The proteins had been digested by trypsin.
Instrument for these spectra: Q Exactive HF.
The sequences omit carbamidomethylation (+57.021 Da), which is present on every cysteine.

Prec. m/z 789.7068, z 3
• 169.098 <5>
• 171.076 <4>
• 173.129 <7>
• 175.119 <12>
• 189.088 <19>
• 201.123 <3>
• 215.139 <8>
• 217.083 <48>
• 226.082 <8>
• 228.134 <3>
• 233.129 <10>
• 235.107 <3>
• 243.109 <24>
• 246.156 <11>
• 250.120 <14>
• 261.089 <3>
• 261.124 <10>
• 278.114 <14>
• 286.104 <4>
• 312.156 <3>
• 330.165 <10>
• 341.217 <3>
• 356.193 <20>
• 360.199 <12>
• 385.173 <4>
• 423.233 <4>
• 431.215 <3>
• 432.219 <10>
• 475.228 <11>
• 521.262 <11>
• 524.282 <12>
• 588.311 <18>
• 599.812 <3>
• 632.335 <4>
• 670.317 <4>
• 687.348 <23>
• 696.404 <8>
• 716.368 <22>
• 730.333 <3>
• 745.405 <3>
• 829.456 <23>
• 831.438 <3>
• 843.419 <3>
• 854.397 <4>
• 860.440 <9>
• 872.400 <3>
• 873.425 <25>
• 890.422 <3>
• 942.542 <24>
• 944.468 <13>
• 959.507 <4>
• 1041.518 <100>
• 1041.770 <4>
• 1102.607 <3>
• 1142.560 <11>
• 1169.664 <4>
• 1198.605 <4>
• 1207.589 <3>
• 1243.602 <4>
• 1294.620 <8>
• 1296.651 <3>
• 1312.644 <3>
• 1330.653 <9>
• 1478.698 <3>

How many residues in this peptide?
The peptide has 21 residues.

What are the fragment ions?
1041.518	y8
217.083	b2
873.425	y6
687.348	y5
189.088	a2
944.468	y7
175.119	y1
524.282	y4
521.262	y8 2+
1142.560	y9
330.165	b3
1330.653	y11
215.139	internal-IT
169.098	internal-PA
423.233	y3
1243.602	y10
670.317	y5-NH3
312.156	b3-H2O
431.215	b4
1312.644	y11-H2O
890.422	b9
235.107	internal-FS
872.400	b9-H2O

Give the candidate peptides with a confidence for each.
SEITDSVSAFSTTPAWYTFTR (confidence 0.99)
Likely interfering peptide: NQILNLTTDNANILLQIDNAR (3+), giving b2 243.109, y2 246.156, b3 356.193, y3 360.199, y4 475.228, y5 588.311, b6 696.404, y6 716.368, y7 829.456, y8 942.542, y10 1169.664, b11 1198.605